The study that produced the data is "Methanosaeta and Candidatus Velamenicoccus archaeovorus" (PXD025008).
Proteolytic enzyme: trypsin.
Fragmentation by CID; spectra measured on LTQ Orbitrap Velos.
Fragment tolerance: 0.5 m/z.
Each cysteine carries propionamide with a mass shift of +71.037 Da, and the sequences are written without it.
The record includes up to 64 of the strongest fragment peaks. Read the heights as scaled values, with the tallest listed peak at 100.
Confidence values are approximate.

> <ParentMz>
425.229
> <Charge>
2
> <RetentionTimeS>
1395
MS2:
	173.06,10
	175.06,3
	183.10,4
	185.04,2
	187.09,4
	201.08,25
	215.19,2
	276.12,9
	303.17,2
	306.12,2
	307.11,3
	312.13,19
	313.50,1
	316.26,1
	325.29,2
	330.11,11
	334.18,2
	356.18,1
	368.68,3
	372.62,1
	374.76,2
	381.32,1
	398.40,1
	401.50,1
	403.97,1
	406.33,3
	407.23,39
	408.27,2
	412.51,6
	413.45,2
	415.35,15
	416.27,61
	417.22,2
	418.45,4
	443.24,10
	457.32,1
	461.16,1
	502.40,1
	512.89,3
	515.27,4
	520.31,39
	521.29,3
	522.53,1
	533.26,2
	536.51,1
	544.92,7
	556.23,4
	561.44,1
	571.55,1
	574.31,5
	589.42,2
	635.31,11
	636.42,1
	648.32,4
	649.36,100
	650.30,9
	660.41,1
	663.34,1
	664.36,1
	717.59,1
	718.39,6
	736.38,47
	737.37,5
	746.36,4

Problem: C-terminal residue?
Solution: The residue is arginine (R).

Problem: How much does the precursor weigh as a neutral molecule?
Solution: 848.443 Da, the result of (m/z minus 1.00728) times 2.

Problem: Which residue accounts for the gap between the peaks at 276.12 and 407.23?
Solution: With a residue mass of 131.04, methionine (M) matches the gap of 131.11.

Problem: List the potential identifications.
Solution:
  ISEIMTR (prob. 99%)

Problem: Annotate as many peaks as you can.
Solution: 173.06: a2 | 175.06: y1 | 183.10: b2-H2O | 201.08: b2 | 276.12: y2 | 312.13: b3-H2O | 330.11: b3 | 368.68: y6(2+) | 407.23: y3 | 408.27: y3 M+1 | 415.35: a4 | 416.27: p-H2O(2+) | 443.24: b4 | 520.31: y4 | 521.29: y4 M+1 | 556.23: b5-H2O | 574.31: b5 | 649.36: y5 | 650.30: y5 M+1 | 718.39: y6-H2O | 736.38: y6 | 737.37: y6 M+1

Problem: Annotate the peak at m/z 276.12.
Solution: Ion y2 is the peak at m/z 276.12: the last 2 residues (TR), charge 1+.

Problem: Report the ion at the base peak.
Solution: mz=649.36; ion=y5; description=the last 5 residues (EIMTR), charge 1+